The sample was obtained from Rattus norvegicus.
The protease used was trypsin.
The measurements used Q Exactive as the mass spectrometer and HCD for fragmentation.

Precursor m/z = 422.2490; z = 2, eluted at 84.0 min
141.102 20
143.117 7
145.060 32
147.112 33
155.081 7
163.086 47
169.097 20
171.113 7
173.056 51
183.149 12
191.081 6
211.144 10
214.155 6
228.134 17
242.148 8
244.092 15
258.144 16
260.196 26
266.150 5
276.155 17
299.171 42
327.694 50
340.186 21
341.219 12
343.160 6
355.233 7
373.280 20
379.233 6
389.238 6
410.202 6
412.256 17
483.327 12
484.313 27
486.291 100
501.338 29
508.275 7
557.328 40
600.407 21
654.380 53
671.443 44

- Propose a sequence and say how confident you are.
  1. [Carbamyl]-EAVQLLK (0.90)

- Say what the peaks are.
  145.06 a1, 147.11 y1, 173.06 b1, 244.09 b2, 260.20 y2, 299.17 internal AVQ, 341.22 internal VQL, 343.16 b3, 355.23 internal QLL, 373.28 y3, 412.26 internal AVQL, 483.33 y4-H2O, 484.31 y4-NH3, 501.34 y4, 600.41 y5, 671.44 y6

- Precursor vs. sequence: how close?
  Theory gives m/z 422.2504; the error is then -3.2 ppm.